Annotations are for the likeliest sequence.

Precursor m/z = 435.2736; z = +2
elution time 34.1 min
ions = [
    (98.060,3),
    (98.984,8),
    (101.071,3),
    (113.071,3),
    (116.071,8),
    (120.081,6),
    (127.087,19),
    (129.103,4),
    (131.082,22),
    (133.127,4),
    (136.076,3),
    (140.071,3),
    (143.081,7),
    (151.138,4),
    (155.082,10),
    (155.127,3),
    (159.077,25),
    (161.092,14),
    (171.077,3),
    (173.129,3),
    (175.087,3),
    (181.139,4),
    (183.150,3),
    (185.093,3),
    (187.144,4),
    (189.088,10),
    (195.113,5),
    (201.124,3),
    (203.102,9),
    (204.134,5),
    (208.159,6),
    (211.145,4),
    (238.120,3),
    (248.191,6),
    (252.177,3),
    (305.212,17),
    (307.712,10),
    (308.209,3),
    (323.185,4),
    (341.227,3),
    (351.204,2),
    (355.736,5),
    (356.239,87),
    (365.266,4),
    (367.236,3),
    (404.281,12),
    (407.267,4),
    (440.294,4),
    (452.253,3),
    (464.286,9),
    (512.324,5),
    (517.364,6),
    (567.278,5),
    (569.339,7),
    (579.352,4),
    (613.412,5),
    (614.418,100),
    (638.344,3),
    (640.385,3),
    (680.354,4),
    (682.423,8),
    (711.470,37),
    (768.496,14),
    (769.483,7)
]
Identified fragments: 151.138 y1 +K(+4) | 248.191 y2 +P | 305.212 y3 +G | 404.281 y4 +V | 517.364 y5 +L | 614.418 y6 +P | 307.712 y6^2 | 711.470 y7 +P | 356.239 y7^2 | 768.496 y8 +G | 159.077 b2 +TG | 133.127 y1-H2O | 238.120 b3-H2O | 131.082 a2 | 127.087 int(GP-CO) | 155.082 int(GP) | 183.150 int(PL-CO) | 195.113 int(PP) | 211.145 int(PL) | 367.236 int(PLVG) | 407.267 int(PPLV) | 464.286 int(PPLVG)
Leading candidate: TGPPLVGPK(+4)
Reliability: 99%
Mods: a SILAC label on K9
Elemental formula: C40H64[2H]4N10O11
Calculated monoisotopic mass: 868.5320 Da
Precursor mass error: +0.7 ppm
Intensity explained: 67%
Backbone bonds with an ion: 8 of 8
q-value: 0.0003
Source protein: Ribosomal RNA-processing protein 8 (RRP8, O43159)
Position in protein: 432-440
Organism: Homo sapiens
Stretches of unproven order: none

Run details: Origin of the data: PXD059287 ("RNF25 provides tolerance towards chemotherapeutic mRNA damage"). Organism of origin: Homo sapiens. Recorded for this sample: strain: HAP1; material: cells; dose: 5 µM; time: 4 hours; extract: diGly (ubiquitin remnant) peptide enrichment. Digestion of the proteins employed trypsin. Tandem mass spectra were obtained on Q Exactive Plus by means of HCD fragmentation.